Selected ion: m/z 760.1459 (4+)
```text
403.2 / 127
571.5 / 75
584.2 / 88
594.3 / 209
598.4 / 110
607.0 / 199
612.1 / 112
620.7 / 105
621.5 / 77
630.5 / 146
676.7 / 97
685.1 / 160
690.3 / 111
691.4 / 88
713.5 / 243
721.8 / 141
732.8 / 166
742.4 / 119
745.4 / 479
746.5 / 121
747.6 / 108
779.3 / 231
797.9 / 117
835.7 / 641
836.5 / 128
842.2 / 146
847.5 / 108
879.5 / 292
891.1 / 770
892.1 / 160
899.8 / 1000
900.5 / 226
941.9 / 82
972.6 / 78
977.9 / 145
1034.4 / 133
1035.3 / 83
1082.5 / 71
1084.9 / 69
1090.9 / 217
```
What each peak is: 403.2: y3 +LDR | 630.5: y5 +NL | 745.4: y6 +D | 972.6: y8 +NL | 779.3: y13²⁺ | 835.7: y14²⁺ +L | 899.8: y15²⁺ +Q | 977.9: y17²⁺ +GV | 690.3: y18³⁺ +N | 584.2: b6 | 571.5: b11²⁺ | 685.1: b13²⁺ +VQ | 1090.9: b20²⁺ | 879.5: b24³⁺ | 713.5: b7 or y12²⁺ | 746.5: y6+i
Top candidate: VDKGLAEEQNGVQLMKPIDNLDNLLDR (99%)
Modified residues: none | Chemical formula: C129H217N37O45S | Calculated mass: 3036.5550 Da | Error: -0.2 ppm | Cleavages seen: 12 of 26 | Source protein: Fructose-bisphosphate aldolase class 1 (fda, A6QK93) | Protein positions: 102-128 | Protein's organism: Staphylococcus aureus | Order not fixed by the main ion series: V1-A6, E7-Q9, M15-D19, N23-L24, L25-R27

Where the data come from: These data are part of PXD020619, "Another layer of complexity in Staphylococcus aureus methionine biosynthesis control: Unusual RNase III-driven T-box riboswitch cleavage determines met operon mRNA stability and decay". Material from Staphylococcus aureus subsp. aureus str. Newman was analysed. Glass-bead lysis, TCEP reduction, iodoacetamide alkylation, tryptic in-solution digest, C18 ZipTip desalting; nanoLC (20 cm C18, 180 min acetonitrile gradient) on Orbitrap Elite/Velos Pro, full scan at 60,000 resolution, top-20 CID MS/MS in ion trap. Proteins were proteolysed with trypsin. Low-resolution MS/MS; allow 0.5 m/z on fragment masses.